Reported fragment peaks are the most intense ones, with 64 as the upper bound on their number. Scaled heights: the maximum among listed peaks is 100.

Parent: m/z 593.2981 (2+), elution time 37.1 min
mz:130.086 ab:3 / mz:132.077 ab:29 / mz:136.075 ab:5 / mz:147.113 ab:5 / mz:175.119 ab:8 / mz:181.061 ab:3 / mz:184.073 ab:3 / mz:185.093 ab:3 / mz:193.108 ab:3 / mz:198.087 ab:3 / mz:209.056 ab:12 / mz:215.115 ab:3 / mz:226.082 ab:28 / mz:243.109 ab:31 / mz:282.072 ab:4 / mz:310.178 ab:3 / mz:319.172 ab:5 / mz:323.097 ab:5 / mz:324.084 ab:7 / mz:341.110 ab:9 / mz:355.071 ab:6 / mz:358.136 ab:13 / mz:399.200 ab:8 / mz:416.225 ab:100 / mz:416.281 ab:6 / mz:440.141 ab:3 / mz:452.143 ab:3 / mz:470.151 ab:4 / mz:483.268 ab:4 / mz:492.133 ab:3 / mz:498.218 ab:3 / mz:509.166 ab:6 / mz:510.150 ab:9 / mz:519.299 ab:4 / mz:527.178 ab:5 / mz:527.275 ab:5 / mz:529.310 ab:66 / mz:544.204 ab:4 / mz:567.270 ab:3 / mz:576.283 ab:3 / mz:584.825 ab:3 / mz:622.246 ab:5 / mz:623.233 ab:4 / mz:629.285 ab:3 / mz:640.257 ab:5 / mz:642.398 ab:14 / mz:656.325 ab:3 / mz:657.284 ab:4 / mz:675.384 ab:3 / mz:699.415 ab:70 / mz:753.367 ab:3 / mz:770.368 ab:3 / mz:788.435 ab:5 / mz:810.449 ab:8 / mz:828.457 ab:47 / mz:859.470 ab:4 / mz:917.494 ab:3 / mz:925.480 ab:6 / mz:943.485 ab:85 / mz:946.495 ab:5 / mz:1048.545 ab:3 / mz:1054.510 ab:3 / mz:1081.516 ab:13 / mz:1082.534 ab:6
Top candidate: NQDEGILPSGR, very strong
Mods: none
Precursor error: +2.6 ppm
Explained intensity: 73%
Backbone bonds with an ion: 8 of 10
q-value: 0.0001
Source protein: Cytokine receptor-like factor 1 (Crlf1, Q9JM58)
Taxon: Mus musculus
Peak labels:
mz,ion
175.119,y1
319.172,y3
416.225,y4
529.310,y5
642.398,y6
699.415,y7
828.457,y8
943.485,y9
243.109,b2
358.136,b3
544.204,b5
657.284,b6
770.368,b7
399.200,y4-NH3
810.449,y8-H2O
925.480,y9-H2O
1054.510,y10-NH3
527.275,y10-H2O²⁺
226.082,b2-NH3
341.110,b3-NH3
470.151,b4-NH3
527.178,b5-NH3
640.257,b6-NH3
215.115,a2
629.285,a6
185.093,internal PS

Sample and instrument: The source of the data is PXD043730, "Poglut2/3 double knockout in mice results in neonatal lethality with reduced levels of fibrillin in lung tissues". The sample was sourced from Mus musculus. The digesting enzyme was trypsin. Instrument = Q Exactive; fragmentation = HCD.